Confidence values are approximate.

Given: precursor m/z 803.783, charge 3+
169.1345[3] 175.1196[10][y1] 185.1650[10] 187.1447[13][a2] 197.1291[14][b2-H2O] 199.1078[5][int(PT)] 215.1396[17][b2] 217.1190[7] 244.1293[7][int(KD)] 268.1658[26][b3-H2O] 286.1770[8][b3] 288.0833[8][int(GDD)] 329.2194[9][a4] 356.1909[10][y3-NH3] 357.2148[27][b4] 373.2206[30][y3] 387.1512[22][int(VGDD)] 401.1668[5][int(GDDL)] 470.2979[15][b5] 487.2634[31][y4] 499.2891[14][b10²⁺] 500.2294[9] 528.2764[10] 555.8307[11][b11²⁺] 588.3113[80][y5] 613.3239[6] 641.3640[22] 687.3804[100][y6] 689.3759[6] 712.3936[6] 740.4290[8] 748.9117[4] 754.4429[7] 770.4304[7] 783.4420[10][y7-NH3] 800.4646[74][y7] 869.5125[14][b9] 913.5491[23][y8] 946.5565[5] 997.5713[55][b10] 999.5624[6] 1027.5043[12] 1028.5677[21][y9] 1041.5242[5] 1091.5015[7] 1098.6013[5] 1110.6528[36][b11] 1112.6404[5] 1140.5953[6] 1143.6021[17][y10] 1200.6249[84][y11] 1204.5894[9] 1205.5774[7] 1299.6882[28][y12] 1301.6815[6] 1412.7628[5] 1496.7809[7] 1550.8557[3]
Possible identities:
  LTAAIGKDVQIVGDDLLVTNPTR (prob. 99%)
Modifications: none
Formula: C105H181N29O35
Share of listed intensity explained: 81%
Bond coverage: 17 of 22
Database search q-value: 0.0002
From protein: Enolase (ENO, Q8IJN7)
Residues: 318-340
Organism: Plasmodium falciparum
Stretches of unproven order: L1-T2, G6-V9, P21-T22

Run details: Species of origin: Plasmodium falciparum 3D7. The study identifies proteins associated with var virulence gene regulatory elements in Plasmodium falciparum by targeting a tagged, catalytically inactive Cas9 to var promoters or introns, cross-linking, and immunoprecipitating chromatin for label-free proteomics. A non-targeted dCas9 strain served as background control, with replicate immunoprecipitations per strain. The sample: strain: 3D7. Digestion protease: trypsin. Instrument used: Q Exactive HF-X. Fragmentation used: HCD.